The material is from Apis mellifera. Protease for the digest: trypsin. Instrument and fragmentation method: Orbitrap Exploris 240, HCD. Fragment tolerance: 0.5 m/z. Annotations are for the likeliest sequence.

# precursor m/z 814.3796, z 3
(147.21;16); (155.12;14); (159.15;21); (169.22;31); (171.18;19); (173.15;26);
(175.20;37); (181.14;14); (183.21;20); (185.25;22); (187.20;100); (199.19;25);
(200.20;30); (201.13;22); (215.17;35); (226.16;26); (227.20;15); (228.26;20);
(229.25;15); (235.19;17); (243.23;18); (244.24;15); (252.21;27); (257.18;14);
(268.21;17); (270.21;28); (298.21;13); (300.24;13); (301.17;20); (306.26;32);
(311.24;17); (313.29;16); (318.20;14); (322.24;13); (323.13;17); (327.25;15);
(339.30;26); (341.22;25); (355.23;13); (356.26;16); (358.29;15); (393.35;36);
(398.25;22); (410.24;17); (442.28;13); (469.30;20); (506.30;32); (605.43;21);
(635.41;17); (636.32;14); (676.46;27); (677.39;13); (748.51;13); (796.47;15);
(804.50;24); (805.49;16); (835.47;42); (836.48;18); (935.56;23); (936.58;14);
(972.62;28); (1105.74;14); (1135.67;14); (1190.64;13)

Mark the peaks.
835.47 (y7), 175.20 (y1), 306.26 (y2), 169.22 (b2), 972.62 (y8), 270.21 (b3), 252.21 (b3-H2O), 341.22 (b4), 469.30 (b5), 836.48 (y7 isotope), 635.41 (y5), 313.29 (a4), 796.47 (a8), 1135.67 (y9), 318.20 (y5^2), 748.51 (y6)

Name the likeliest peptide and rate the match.
APTAQVQQM(+15.99)GYDYHSLISEMR [99%]